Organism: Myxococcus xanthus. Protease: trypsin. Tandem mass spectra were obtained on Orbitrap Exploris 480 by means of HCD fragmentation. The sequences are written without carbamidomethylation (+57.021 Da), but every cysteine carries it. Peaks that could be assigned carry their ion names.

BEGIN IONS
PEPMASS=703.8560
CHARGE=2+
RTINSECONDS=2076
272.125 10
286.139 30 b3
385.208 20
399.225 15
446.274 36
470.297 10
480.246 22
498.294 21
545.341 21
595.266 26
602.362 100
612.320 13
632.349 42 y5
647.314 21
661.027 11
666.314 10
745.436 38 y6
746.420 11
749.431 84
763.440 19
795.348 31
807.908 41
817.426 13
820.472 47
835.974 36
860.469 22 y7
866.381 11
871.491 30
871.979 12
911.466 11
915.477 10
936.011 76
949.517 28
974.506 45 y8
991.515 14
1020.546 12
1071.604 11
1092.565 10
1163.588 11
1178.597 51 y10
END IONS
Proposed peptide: DIGFNDLGTLWR - 0.99
PTMs: none
Mass error: -1.1 ppm
Matched intensity: 21%
Bond coverage: 6 of 11
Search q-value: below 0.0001
Order not shown by the fragments: D1-I2, G8-R12